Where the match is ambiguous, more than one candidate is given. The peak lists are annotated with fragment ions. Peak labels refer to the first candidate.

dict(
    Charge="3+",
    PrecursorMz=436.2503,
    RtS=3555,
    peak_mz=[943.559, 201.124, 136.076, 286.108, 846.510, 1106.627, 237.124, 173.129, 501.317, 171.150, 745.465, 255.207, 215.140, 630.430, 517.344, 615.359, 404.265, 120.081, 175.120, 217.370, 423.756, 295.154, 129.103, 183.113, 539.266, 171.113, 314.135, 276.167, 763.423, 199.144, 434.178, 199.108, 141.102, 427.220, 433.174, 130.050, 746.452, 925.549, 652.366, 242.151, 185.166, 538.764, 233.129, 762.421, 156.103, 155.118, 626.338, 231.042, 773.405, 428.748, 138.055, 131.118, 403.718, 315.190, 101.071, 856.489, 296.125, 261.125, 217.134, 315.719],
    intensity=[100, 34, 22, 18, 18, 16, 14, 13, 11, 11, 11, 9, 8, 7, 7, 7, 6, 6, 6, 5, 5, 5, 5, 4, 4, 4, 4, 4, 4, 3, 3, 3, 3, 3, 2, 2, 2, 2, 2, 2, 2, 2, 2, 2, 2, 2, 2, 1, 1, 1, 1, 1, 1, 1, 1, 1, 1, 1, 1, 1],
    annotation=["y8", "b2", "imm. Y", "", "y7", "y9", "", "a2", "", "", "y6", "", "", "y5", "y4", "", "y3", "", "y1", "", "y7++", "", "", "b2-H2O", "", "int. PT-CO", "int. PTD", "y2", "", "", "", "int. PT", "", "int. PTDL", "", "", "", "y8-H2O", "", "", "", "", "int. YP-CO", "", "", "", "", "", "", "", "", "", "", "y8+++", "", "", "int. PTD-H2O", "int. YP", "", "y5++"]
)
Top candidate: VTYPTDLIKTR (confidence 99%)
Error: -0.1 ppm | Intensity explained: 65% | Backbone bonds with an ion: 9 of 10 | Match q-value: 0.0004 | Source protein: Solute carrier family 25 member 43 (SLC25A43, Q8WUT9) | Protein positions: 123-133 | Protein's organism: Homo sapiens | Residues the ladder does not order: V1-T2

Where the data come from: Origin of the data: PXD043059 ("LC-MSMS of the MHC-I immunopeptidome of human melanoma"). organism=Homo sapiens. The sample: extract: MHC class I immunoprecipitated peptides. Digestion enzyme: none used. Tandem mass spectra were obtained on orbitrap.